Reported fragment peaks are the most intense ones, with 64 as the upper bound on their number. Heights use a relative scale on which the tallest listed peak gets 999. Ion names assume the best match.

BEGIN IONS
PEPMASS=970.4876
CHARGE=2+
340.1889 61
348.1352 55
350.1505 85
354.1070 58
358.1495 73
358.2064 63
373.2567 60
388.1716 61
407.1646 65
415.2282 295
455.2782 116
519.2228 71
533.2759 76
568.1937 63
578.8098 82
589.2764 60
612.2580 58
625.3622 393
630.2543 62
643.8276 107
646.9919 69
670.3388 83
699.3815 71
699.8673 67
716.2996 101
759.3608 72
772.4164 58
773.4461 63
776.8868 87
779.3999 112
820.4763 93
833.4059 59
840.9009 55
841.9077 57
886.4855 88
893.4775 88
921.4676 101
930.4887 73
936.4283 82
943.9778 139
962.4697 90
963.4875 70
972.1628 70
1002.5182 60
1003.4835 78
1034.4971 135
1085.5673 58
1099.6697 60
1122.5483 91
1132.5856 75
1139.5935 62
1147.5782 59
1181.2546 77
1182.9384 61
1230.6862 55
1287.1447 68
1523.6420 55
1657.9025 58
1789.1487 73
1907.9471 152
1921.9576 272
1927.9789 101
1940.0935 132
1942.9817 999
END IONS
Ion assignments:
y3: 358.2064
y4: 415.2282
y6: 625.3622
y9: 1034.4971
y10: 1147.5782
y15-18^2: 840.9009
b5-18: 589.2764
b9-18: 1003.4835
Candidates:
  QIFMSSVIDM(ox)FPIGPNK | good, 90%
Elemental formula: C88H138N20O25S2; Calculated monoisotopic mass: 1938.9583 Da; Mass error: +1.2 ppm; Matched intensity: 17%; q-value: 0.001; From protein: Collagen alpha-5(VI) chain (Col6a5, A6H584); Location: 494-510; Peptide ends: one end was not made by the enzyme; Residues the ladder does not order: Q1-V7, D9-F11, P12-I13, P15-K17

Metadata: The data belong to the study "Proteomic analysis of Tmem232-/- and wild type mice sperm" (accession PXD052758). Source organism: Mus musculus. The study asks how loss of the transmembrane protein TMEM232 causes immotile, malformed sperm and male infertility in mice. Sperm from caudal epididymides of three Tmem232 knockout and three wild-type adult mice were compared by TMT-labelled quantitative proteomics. Sample conditions: material: sperm from caudal epididymis; time: 8 weeks old; multiplexed genotypes: Tmem232 knockout and wild type. Digest: trypsin. Data were collected on timsTOF Pro. Fragments with a clear isotope pattern were recalculated as singly charged ions.